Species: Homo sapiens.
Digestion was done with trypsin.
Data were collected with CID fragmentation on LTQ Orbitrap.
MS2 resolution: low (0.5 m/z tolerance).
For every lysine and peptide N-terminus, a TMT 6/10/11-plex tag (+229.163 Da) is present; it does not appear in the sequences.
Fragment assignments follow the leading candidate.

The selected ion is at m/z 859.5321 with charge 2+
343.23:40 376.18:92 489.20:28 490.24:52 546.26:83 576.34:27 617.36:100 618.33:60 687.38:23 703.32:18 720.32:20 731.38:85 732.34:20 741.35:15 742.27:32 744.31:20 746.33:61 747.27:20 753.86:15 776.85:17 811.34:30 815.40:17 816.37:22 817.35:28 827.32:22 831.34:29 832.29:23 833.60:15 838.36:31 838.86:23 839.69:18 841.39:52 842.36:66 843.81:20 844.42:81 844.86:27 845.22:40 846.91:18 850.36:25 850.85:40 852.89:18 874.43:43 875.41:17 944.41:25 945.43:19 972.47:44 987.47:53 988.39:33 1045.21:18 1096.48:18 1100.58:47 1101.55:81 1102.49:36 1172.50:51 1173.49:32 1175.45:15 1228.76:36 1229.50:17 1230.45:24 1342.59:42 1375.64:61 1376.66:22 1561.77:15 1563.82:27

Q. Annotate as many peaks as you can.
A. {"y1": 376.18, "y2": 489.20, "y3": 617.36, "y4": 746.33, "y5": 874.43, "y6": 987.47, "y9": 1375.64, "b1": 343.23, "b4": 731.38, "b5": 844.42, "b6": 972.47, "b7": 1101.55, "b8": 1229.50, "b9": 1342.59, "b5-NH3": 827.32, "a4": 703.32, "precursor-H2O++": 850.36, "b4 13C": 732.34, "y4 13C": 747.27, "y5 13C": 875.41, "y6 13C": 988.39, "b7 13C": 1102.49, "y9 13C": 1376.66}

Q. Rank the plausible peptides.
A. IIQFIQEQLK
Conf.: 0.99

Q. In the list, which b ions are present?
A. b1, b4, b5, b6, b7, b8 and b9.

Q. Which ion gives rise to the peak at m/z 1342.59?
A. Ion: b9. m/z: 1342.59. Corresponds to the first 9 residues (IIQFIQEQL), charge 1+.

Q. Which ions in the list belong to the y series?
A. y1, y2, y3, y4, y5, y6 and y9.